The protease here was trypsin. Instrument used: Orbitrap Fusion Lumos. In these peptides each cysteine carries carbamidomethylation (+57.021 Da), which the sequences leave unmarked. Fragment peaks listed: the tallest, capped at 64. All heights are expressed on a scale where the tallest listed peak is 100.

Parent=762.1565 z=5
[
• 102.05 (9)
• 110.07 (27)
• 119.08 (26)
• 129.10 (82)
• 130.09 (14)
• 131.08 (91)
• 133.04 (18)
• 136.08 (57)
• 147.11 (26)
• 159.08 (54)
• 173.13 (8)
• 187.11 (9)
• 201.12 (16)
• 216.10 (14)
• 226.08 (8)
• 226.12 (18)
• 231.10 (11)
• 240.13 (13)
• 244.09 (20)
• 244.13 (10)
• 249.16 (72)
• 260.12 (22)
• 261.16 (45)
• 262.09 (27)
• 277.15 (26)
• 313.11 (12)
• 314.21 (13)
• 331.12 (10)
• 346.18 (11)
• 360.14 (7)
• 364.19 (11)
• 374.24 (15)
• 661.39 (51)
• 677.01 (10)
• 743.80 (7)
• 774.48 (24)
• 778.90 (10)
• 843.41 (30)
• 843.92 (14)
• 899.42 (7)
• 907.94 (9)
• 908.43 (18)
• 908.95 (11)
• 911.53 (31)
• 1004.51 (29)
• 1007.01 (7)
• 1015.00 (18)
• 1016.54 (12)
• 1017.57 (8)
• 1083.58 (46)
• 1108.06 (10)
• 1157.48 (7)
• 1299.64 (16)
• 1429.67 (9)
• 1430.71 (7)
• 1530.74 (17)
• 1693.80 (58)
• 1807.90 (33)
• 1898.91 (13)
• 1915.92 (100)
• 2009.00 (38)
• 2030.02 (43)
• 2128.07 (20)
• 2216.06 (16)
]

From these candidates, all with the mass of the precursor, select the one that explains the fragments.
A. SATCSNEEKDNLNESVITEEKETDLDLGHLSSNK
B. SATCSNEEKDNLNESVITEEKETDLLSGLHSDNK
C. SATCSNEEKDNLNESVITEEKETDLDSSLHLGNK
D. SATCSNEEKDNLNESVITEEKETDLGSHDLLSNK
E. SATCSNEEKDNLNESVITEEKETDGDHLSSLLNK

E, sequence SATCSNEEKDNLNESVITEEKETDGDHLSSLLNK. Ion types: b and y; matched: 15 for A, 15 for B, 15 for C, 15 for D and 17 for E.

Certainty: almost certain, 99%
Peak identities: [(1915.92, "y17"), (131.08, "y2^2"), (129.10, "y1-18"), (159.08, "b2"), (661.39, "y6"), (1083.58, "y10"), (261.16, "y2"), (911.53, "y8"), (110.07, "imm(H)"), (262.09, "internal TC"), (147.11, "y1"), (774.48, "y7"), (260.12, "b3"), (2128.07, "y19"), (244.09, "internal NE"), (133.04, "imm(C(cam))"), (1015.00, "y18^2"), (201.12, "internal LS"), (374.24, "y3"), (216.10, "internal NE-28"), (130.09, "y1-17"), (1898.91, "y17-17"), (314.21, "internal VIT"), (313.11, "internal SNE-18"), (231.10, "internal TE"), (331.12, "internal SNE"), (244.13, "y2-17"), (778.90, "y14^2"), (677.01, "y18^3"), (1108.06, "y20^2"), (907.94, "y16^2"), (102.05, "imm(E)"), (187.11, "internal SV"), (226.08, "internal NE-18"), (173.13, "internal LS-28"), (360.14, "internal TEE"), (899.42, "y16-17^2")]